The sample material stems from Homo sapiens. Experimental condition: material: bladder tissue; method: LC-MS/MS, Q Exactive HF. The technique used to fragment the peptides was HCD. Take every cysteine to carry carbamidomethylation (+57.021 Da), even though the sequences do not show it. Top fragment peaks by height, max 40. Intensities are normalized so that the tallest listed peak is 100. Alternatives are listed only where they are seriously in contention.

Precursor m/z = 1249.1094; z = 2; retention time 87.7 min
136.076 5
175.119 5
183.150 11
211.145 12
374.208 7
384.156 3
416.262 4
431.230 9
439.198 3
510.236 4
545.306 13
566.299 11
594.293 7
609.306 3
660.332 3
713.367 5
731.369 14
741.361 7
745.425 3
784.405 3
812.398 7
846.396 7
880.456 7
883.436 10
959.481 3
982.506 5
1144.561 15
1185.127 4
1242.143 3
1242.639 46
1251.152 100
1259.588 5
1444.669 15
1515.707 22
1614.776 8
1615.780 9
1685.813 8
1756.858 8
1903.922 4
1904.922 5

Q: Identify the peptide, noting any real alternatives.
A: PLYGYFAAVAGQDGQIDADELQR [secure, 99%]

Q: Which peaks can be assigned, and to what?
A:
Imm-Y: 136.076
y(1): 175.119
a(2): 183.150
b(2): 211.145
b(3): 374.208
internal YGY: 384.156
y(3): 416.262
b(4): 431.230
internal GYFA: 439.198
y(4): 545.306
a(5): 566.299
b(5): 594.293
y(5): 660.332
a(6): 713.367
y(6): 731.369
b(6): 741.361
a(7): 784.405
b(7): 812.398
y(7): 846.396
b(8): 883.436
y(8): 959.481
b(9): 982.506
y(10): 1144.561
y(11): 1259.588
y(13): 1444.669
y(14): 1515.707
y(15): 1614.776
y(15) 13C: 1615.780
y(16): 1685.813
y(17): 1756.858
y(18): 1903.922
y(18) 13C: 1904.922

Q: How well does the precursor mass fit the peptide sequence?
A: A theoretical m/z of 1249.1033 puts the error at +4.9 ppm.

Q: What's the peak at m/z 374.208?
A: Identity of m/z 374.208: b(3) - the first 3 residues (PLY), charge 1+.